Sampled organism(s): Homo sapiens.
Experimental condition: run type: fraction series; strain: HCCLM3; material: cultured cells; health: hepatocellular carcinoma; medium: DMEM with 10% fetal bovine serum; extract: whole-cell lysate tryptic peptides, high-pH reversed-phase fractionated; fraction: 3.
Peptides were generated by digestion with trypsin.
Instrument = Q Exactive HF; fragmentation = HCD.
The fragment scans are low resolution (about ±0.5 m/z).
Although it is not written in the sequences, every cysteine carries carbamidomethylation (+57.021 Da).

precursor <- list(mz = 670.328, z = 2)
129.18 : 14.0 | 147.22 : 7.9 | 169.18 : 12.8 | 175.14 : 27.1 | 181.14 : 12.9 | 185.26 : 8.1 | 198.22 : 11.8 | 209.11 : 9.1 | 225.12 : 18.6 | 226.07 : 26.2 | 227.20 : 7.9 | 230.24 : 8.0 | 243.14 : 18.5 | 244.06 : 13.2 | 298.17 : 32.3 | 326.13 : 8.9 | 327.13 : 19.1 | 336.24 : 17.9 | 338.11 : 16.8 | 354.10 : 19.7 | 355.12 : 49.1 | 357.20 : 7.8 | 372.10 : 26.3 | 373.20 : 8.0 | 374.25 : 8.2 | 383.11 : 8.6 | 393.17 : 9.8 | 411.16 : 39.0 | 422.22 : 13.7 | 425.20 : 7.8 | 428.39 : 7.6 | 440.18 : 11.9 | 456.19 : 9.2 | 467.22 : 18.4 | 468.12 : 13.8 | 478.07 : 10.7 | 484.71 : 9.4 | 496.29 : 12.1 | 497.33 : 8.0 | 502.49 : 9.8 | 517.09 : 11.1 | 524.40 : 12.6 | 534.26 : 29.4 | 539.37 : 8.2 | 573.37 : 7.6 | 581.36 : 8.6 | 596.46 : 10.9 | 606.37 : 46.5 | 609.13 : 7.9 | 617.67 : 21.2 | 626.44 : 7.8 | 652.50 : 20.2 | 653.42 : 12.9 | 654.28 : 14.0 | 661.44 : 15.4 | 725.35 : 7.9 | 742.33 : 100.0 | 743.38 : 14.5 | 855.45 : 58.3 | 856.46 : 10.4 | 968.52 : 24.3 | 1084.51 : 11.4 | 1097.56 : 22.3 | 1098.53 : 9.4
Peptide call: QNELIAHCQAR - confident, 99%
Mods: only the fixed ones | Formula: C54H90N20O18S | Theoretical neutral mass: 1338.6463 Da | Cleavages seen: 9 of 10 | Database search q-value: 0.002 | Protein: Aldo-keto reductase family 1 member A1 (AKR1A1, P14550) | Position in protein: 193-203 | Neutral mass: 1338.641 Da | Termini: one end was not made by the enzyme | Residues whose order the peaks leave open: Q9-A10
Fragment assignments: y1 = 175.14 | y3 = 374.25 | y4 = 534.26 | y5++ = 336.24 | y6 = 742.33 | y7 = 855.45 | y7++ = 428.39 | y8 = 968.52 | y9 = 1097.56 | y10++ = 606.37 | b2 = 243.14 | b3 = 372.10 | y3-NH3 = 357.20 | y5-NH3 = 654.28 | y6-NH3 = 725.35 | b2-H2O = 225.12 | b2-NH3 = 226.07 | b3-H2O = 354.10 | b3-NH3 = 355.12 | b4-H2O = 467.22 | b5-NH3 = 581.36 | prec-H2O++ = 661.44 | b3 13C = 373.20 | y6 13C = 743.38 | y7 13C = 856.46 | y9 13C = 1098.53